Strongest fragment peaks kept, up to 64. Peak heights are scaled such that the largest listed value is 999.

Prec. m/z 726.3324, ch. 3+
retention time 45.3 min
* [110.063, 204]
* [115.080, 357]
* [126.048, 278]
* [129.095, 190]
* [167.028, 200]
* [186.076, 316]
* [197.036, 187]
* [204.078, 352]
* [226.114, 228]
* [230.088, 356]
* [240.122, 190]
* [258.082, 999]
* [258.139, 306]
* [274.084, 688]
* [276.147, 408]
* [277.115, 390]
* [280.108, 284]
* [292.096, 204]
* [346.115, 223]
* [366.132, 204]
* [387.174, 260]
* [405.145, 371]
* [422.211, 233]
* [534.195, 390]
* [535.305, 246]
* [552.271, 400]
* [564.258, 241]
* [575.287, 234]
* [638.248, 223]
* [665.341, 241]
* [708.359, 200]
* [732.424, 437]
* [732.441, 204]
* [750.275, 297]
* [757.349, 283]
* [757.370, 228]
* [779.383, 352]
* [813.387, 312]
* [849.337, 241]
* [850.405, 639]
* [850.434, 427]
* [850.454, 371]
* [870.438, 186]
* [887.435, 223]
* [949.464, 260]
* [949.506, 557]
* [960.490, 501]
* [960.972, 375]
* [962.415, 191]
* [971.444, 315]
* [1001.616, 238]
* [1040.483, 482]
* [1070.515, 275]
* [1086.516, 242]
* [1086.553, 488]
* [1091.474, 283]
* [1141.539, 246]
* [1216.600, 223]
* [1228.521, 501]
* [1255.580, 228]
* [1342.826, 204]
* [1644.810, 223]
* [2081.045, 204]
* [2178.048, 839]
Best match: PC[+57.0215]FESEVLEHVANLFEEK
Match confidence: 0.99
Modified residues: carbamidomethylation on C2
Theoretical neutral mass: 2176.0147 Da
Error: -18.0 ppm
Intensity explained: 29%
Bonds covered: 12 of 17
From protein: Isoleucine--tRNA ligase (ileS, Q9ZJJ1)
Residues: 489-506
Peak identities: {"int HVAN": 422.211, "b4": 534.195, "y4": 552.271, "y5": 665.341, "b6": 750.275, "y6": 779.383, "b14 2+": 813.387, "b7": 849.337, "y7": 850.434, "y8": 949.506, "y16 2+": 960.490, "b8": 962.415, "y17 2+": 1040.483, "y9": 1086.553, "b9": 1091.474, "b10": 1228.521}

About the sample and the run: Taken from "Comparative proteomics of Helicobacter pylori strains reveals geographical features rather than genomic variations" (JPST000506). Enzymatic digestion was performed using trypsin.